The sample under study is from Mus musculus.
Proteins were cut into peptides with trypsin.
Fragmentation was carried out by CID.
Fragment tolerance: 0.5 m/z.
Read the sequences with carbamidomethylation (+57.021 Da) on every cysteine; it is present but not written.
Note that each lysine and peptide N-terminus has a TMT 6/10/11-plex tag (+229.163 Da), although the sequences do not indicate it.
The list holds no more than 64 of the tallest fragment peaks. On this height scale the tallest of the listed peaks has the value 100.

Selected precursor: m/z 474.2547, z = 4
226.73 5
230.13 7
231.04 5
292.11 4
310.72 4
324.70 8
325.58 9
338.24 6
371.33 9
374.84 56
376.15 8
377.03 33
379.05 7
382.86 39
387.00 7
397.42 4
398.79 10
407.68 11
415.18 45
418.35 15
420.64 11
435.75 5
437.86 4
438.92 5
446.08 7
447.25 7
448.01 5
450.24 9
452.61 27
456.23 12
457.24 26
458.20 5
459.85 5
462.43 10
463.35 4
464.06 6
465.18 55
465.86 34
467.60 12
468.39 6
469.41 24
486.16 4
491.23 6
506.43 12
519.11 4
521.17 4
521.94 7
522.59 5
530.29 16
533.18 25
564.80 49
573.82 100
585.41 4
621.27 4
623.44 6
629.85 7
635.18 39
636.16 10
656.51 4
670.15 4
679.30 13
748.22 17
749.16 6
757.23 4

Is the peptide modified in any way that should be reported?
No, nothing to report.

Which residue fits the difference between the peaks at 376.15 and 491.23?
The gap is 115.08, which matches aspartate (D), residue mass 115.03.

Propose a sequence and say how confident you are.
YELISETGGSHDK
ID confidence: 0.99

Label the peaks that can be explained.
376.15 y1; 382.86 y9^3; 415.18 y6^2; 420.64 y10^3; 465.86 y7^2; 491.23 y2; 530.29 y8^2; 533.18 b7^2; 573.82 y9^2; 635.18 b3; 636.16 b3 M+1